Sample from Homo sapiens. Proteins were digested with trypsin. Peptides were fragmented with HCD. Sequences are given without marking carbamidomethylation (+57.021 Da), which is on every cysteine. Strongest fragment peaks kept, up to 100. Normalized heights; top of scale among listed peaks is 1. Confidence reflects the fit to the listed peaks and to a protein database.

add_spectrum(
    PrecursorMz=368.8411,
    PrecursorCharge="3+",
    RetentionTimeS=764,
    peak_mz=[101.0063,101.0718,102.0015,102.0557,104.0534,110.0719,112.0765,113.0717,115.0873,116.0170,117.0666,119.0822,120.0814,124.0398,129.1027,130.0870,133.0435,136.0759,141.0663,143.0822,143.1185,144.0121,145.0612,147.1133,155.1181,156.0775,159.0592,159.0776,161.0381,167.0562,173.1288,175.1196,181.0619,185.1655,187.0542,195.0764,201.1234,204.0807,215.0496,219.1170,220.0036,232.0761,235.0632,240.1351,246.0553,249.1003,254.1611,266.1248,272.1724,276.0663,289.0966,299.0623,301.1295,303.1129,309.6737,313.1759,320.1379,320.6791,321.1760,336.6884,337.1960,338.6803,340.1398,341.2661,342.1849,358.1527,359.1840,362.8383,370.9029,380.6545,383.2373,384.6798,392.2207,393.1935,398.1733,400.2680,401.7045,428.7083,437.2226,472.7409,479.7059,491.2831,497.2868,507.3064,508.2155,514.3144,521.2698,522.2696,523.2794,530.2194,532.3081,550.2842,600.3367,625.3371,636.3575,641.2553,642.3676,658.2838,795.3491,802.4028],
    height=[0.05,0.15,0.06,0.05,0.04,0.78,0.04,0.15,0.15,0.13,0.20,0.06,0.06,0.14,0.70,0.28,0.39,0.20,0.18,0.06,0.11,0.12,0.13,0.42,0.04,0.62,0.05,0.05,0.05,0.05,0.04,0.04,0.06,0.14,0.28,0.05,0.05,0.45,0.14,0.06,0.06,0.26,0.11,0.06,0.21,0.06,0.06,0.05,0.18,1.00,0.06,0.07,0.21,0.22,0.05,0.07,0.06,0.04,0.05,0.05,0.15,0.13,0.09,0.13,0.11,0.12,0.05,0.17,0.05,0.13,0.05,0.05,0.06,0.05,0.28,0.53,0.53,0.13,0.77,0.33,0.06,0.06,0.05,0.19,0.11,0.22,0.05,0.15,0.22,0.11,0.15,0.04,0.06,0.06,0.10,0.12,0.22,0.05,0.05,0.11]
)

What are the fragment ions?
| m/z | ion |
|---|---|
| 101.0718 | imm Q |
| 129.1027 | y1-18 |
| 130.0870 | y1-17 |
| 133.0435 | a1 |
| 147.1133 | y1 |
| 204.0807 | a2 |
| 232.0761 | b2 |
| 303.1129 | b3 |
| 313.1759 | y5-17(2+) |
| 362.8383 | precursor-18(3+) |
| 383.2373 | y3-17 |
| 393.1935 | y6-17(2+) |
| 400.2680 | y3 |
| 401.7045 | y6(2+) |
| 428.7083 | y7-17(2+) |
| 437.2226 | y7(2+) |
| 472.7409 | y8(2+) |
| 479.7059 | b8(2+) |
| 497.2868 | y4-17 |
| 514.3144 | y4 |
| 642.3676 | y5 |
| 802.4028 | y6 |

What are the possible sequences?
CAACQNPRK (99%)

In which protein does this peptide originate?
E3 SUMO-protein ligase RanBP2 (RANBP2, P49792), residues 1499 to 1507.

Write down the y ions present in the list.
y1, y3, y4, y5, y6, y7 and y8.

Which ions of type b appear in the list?
b2, b3 and b8.